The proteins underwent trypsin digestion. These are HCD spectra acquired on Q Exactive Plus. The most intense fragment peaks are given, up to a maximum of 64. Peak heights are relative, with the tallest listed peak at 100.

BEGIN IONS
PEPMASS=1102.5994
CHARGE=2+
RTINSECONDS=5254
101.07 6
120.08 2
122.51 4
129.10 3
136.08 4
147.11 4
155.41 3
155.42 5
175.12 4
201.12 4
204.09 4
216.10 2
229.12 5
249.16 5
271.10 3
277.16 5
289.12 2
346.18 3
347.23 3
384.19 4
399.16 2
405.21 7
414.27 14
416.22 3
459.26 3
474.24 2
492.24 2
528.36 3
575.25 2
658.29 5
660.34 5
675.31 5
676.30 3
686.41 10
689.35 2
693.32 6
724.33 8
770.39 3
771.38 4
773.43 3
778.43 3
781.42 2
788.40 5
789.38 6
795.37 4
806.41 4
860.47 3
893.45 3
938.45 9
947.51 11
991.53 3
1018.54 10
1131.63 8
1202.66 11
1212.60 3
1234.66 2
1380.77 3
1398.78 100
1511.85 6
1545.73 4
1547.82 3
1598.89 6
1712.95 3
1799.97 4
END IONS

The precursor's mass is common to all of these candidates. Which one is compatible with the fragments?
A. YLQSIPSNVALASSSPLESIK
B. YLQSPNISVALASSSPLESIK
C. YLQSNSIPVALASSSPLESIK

C.

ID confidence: 99%
Ion assignments:
101.07  immonium Q
129.10  y1-H2O
136.08  immonium Y
147.11  y1
201.12  int(SI)
216.10  int(QS)
249.16  a2
271.10  int(SNS-H2O)
277.16  b2
289.12  int(SNS)
347.23  y3
405.21  b3
474.24  b4-H2O
492.24  b4
675.31  b6-H2O
676.30  b6-NH3
686.41  y6
693.32  b6
773.43  y7
788.40  b7-H2O
789.38  b7-NH3
806.41  b7
860.47  y8
947.51  y9
1018.54  y10
1131.63  y11
1202.66  y12
1380.77  y14-H2O
1398.78  y14
1511.85  y15
1598.89  y16
1712.95  y17
1799.97  y18